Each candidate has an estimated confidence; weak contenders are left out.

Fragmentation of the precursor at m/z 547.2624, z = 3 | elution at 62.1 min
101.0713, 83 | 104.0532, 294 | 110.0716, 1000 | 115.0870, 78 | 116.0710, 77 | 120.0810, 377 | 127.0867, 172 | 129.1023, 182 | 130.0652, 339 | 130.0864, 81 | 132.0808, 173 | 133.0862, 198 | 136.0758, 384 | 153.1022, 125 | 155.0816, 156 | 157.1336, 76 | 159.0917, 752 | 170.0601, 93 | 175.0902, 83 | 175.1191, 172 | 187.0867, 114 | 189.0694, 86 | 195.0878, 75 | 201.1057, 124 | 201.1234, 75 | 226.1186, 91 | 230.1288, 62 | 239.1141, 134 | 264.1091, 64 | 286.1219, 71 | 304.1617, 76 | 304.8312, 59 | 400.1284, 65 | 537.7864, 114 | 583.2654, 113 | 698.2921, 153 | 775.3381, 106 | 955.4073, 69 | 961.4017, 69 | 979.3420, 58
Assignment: AMQVAIAAWDC(+57.02)FTR (prob. 0.90)
Mods: carbamidomethylation on C11
Formula: C72H110N20O20S2
Calculated mass: 1638.7647 Da
Precursor error: +0.4 ppm
Share of listed intensity explained: 31%
Cleavages seen: 4 of 13
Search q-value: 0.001
Taxon: Escherichia coli
Residues the ladder does not order: A1-A7, A8-W9, C11-T13
Fragment assignments:
- 101.0713: immonium Q
- 104.0532: immonium M
- 120.0810: immonium F
- 159.0917: immonium W
- 175.0902: a2
- 175.1191: y1
- 583.2654: y4
- 698.2921: y5
- 955.4073: y7

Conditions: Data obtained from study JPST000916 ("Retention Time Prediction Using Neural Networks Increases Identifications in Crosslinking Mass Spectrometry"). Sample source (organism): Escherichia coli. Sample conditions: strain: K-12 BW25113; material: cell lysate (soluble high molecular weight proteome); treatment: crosslinked with disuccinimidyl suberate; extract: SEC fractions pooled, SCX and hSAX fractionation; fraction: SCX 18, hSAX 10. Proteolysis: trypsin. Instrument | Q Exactive.